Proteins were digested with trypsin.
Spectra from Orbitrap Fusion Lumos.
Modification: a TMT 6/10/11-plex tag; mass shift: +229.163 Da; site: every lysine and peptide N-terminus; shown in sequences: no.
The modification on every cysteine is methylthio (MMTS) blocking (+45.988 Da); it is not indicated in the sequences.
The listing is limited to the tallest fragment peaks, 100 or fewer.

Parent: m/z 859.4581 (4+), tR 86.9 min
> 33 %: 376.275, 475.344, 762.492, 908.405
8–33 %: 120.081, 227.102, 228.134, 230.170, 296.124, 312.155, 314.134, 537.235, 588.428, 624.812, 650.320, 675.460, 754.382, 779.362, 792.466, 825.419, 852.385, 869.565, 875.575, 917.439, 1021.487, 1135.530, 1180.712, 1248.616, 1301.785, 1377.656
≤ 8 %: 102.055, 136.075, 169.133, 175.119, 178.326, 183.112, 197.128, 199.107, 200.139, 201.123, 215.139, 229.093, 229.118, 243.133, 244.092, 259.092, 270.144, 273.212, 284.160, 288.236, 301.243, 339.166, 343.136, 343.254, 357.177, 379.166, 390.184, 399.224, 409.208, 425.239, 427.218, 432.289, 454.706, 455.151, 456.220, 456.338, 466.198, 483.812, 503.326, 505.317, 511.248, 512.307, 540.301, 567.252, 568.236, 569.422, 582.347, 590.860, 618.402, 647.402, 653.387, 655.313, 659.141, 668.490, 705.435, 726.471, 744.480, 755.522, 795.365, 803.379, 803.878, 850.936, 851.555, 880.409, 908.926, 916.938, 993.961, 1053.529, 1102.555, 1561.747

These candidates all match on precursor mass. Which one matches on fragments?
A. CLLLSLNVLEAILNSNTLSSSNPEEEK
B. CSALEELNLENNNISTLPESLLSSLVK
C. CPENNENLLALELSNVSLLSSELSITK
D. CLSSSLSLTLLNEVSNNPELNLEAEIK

B; CSALEELNLENNNISTLPESLLSSLVK.

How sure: 99%
Fragment ions: 102.055 -> immonium E; 183.112 -> internal IS-H2O; 197.128 -> internal TL-H2O; 199.107 -> internal PE-CO; 200.139 -> internal LN-CO; 201.123 -> internal IS; 215.139 -> internal TL; 227.102 -> internal PE; 228.134 -> internal LN; 229.093 -> internal NN; 230.170 -> whole tag; 243.133 -> internal LE; 244.092 -> internal EN; 259.092 -> internal EE; 296.124 -> internal PES-H2O; 314.134 -> internal PES; 339.166 -> internal ELN-H2O; 343.136 -> internal NNN; 357.177 -> internal ELN; 376.275 -> y1+; 379.166 -> b1+; 399.224 -> internal STLP; 427.218 -> internal LPES; 456.220 -> internal NNNI; 466.198 -> b2+; 475.344 -> y2+; 537.235 -> b3+; 540.301 -> internal PESLL; 588.428 -> y3+; 650.320 -> b4+; 675.460 -> y4+; 744.480 -> y5-H2O+; 762.492 -> y5+; 779.362 -> b5+; 875.575 -> y6+; 880.409 -> a6+; 908.405 -> b6+; 1021.487 -> b7+; 1135.530 -> b8+; 1248.616 -> b9+; 1301.785 -> y10+; 1377.656 -> b10+